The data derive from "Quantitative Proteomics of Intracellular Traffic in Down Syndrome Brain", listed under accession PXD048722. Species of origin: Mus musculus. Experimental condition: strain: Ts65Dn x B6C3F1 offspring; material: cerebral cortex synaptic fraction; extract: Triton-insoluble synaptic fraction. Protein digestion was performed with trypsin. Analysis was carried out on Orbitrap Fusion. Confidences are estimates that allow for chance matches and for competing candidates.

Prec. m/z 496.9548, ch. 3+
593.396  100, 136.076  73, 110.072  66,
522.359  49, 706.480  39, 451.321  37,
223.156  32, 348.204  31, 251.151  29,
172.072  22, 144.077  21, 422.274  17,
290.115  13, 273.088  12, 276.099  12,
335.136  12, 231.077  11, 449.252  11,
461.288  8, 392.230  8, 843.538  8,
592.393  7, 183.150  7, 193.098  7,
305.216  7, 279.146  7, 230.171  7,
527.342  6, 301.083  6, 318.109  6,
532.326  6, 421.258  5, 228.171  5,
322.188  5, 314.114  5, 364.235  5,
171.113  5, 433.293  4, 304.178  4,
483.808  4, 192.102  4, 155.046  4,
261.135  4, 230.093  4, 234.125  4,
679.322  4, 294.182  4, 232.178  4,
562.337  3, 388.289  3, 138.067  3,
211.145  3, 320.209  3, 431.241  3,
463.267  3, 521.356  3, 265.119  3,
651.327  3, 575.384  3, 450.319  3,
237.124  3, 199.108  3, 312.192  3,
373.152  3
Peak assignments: y1 +K[TMTpro] at 451.321 | y2 +A at 522.359 | y3 +A at 593.396 | y4 +I at 706.480 | y5 +H at 843.538 | y5^2+ at 422.274 | y7^2+ +PL at 527.342 | b2 +NG at 172.072 | b3 +Y at 335.136 | y3-18 at 575.384 | b2-17 at 155.046 | b3-17 at 318.109 | a2 at 144.077 | TP-28 internal at 171.113 | PL-28 internal at 183.150 | TP internal at 199.108 | PL internal at 211.145 | LH-28 internal at 223.156 | YT-28 internal at 237.124 | LH internal at 251.151 | YT internal at 265.119 | TPL-18 internal at 294.182 | TPL internal at 312.192 | HIA internal at 322.188 | PLH internal at 348.204 | LHI internal at 364.235 | TPLH internal at 449.252 | PLHI internal at 461.288 | PLHIA internal at 532.326 | imm. H at 110.072 | imm. Y at 136.076 | tag ion at 305.216
Candidate sequences:
#1 NGYTPLHIAAK[TMTpro] (confidence 99%)
Error: +0.3 ppm | Precursor neutral mass: 1487.843 Da | Order not shown by the fragments: N1-G2, P5-L6